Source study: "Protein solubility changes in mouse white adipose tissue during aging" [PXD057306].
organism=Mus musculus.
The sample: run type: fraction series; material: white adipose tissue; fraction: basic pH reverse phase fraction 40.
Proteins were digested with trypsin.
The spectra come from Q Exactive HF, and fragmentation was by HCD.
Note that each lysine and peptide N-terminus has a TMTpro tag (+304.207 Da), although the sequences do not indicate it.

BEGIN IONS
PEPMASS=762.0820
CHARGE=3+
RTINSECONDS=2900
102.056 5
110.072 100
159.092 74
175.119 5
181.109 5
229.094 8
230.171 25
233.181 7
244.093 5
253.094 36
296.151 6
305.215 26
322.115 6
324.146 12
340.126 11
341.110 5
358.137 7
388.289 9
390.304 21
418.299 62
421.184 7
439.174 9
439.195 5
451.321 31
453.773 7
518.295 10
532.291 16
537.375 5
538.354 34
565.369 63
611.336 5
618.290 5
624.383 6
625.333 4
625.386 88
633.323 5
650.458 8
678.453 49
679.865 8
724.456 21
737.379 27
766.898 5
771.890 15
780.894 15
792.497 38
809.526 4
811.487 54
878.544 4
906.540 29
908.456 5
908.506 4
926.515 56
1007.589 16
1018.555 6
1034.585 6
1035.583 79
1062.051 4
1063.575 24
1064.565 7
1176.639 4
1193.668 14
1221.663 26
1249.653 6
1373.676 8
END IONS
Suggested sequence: IFINNEWHDSVSSK
Confidence in the match: near certain, 99%
Mods: only the fixed ones
Chemical formula: C91[13C]14H160N22[15N]4O30
Backbone bonds with an ion: 13 of 13
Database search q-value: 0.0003
From protein: Aldehyde dehydrogenase, cytosolic 1 (Aldh1a7, O35945)
Taxon: Mus musculus
Neutral mass: 2283.224 Da
Order taken from the database: none
Peaks accounted for: 102.056 imm. E | 110.072 imm. H | 159.092 imm. W | 229.094 int NN | 244.093 int NE | 253.094 int HD | 296.151 int WH-CO | 305.215 tag ion | 322.115 int HDS-H2O | 324.146 int WH | 340.126 int HDS | 358.137 int NNE | 390.304 a1 | 418.299 b1 | 439.174 int WHD | 439.195 int HDSV | 451.321 y1 | 532.291 y7²⁺ | 537.375 a2 | 538.354 y2 | 565.369 b2 | 625.333 y8²⁺ | 625.386 y3 | 650.458 a3 | 678.453 b3 | 679.865 b8²⁺ | 724.456 y4 | 737.379 b9²⁺ | 771.890 b10-H2O²⁺ | 780.894 b10²⁺ | 792.497 b4 | 811.487 y5 | 878.544 a5 | 906.540 b5 | 908.456 b13-H2O²⁺ | 908.506 y6-H2O | 926.515 y6 | 1007.589 a6 | 1018.555 b6-NH3 | 1035.583 b6 | 1063.575 y7 | 1193.668 a7 | 1221.663 b7 | 1249.653 y8